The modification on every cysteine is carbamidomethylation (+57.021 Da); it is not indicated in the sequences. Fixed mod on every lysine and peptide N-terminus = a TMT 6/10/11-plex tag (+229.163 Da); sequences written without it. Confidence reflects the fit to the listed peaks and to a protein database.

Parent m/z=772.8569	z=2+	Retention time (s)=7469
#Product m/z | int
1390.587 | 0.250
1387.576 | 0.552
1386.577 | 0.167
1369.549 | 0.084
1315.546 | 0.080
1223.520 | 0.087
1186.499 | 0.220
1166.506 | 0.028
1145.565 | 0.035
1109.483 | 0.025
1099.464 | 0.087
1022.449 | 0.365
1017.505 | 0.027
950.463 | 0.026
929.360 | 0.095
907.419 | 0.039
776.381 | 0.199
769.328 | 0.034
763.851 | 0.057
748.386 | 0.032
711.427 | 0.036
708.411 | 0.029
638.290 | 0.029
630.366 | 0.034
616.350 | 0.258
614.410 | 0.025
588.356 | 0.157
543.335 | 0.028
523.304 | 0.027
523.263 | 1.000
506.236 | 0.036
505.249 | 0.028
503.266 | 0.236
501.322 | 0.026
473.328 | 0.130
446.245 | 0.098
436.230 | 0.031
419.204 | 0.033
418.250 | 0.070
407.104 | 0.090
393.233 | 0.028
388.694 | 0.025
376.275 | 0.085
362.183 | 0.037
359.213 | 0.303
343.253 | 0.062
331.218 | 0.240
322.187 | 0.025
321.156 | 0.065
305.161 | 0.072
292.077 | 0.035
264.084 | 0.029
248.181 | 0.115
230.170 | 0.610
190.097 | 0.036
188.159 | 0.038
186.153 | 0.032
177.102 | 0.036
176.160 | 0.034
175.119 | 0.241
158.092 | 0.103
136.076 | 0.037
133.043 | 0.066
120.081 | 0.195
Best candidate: ESGICMDSGGFR (prob. 0.99)
Modifications: only the fixed ones
Molecular formula: C60[13C]4H102N17[15N]O22S2
Monoisotopic mass: 1543.6962 Da
Bonds covered: 11 of 11
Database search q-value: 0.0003
Source protein: Secernin-2 (SCRN2, Q96FV2)
Protein positions: 273-284
Species: Homo sapiens
Measured neutral mass: 1543.699 Da
Order not fixed by the main ion series: none
Assigned peaks:
imm F 120.081
imm C(cam) 133.043
y1-NH3 158.092
y1 175.119
intact tag 230.170
internal-CM-CO 264.084
internal-CM 292.077
y2-NH3 305.161
y2 322.187
a1 331.218
b1 359.213
y3-NH3 362.183
internal-CMD 407.104
a2 418.250
y4-NH3 419.204
y4 436.230
b2 446.245
b3 503.266
y5-H2O 505.249
y5-NH3 506.236
y5 523.263
a4 588.356
b4 616.350
y6 638.290
a5 748.386
parent-H2O(2+) 763.851
y7 769.328
b5 776.381
b6 907.419
y8 929.360
b7 1022.449
y10 1099.464
b8 1109.483
b9 1166.506
y11 1186.499
b10 1223.520

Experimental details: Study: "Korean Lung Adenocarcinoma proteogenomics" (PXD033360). Source organism: Homo sapiens. Sample details: material: lung tissue; clinical group: never-smoker lung adenocarcinoma without EGFR or ALK alteration; extract: tryptic peptides, high-pH reversed-phase fraction, global proteome; fraction: 23. The protease here was trypsin. The instrument in this experiment was Q Exactive; ions were fragmented by HCD.